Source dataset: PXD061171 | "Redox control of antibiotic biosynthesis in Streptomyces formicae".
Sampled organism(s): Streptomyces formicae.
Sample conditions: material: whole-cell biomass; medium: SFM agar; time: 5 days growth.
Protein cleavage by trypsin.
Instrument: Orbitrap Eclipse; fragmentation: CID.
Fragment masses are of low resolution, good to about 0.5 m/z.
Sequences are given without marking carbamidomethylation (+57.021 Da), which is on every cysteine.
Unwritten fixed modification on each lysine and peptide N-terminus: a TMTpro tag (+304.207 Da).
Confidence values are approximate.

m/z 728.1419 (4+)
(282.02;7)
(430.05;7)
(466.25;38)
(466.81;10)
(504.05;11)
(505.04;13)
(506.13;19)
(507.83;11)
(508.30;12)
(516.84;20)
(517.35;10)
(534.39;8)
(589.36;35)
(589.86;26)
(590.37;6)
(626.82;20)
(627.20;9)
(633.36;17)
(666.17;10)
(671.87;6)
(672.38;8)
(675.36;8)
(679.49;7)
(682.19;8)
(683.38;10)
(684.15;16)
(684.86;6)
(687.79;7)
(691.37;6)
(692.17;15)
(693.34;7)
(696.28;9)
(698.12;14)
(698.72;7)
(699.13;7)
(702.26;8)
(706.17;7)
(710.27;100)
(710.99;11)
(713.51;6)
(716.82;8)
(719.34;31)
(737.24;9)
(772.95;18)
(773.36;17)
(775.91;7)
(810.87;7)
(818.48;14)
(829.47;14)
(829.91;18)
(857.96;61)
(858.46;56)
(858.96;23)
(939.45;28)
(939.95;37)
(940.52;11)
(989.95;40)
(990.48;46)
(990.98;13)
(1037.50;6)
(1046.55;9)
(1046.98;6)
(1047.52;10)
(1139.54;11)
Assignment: QTVGQLTYGITTAVSLGGFAHEQAR (good)
Modifications: only the fixed ones; Elemental formula: C122[13C]7H206N34[15N]2O40; Calculated monoisotopic mass: 2908.5368 Da; Precursor mass error: +0.6 ppm; Bond coverage: 10 of 24; Protein: TolB protein (KY5_0227c, A0A291Q171); Organism: Streptomyces formicae; Observed mass: 2908.538 Da; Residues the ladder does not order: Q1-T2, G4-Q5, A13-G18, F19-R25
Fragment matches:
857.96 y17²⁺
858.46 y7
990.48 y19²⁺
466.25 b6²⁺
939.95 y18²⁺
626.82 y18³⁺ or b9²⁺
829.91 y16²⁺
772.95 y15²⁺
633.36 b3
698.12 y20³⁺
818.48 b5
1139.54 y22²⁺
1046.55 y20²⁺
534.39 b2
671.87 y13²⁺
1037.50 y20-H2O²⁺
713.51 y14-H2O²⁺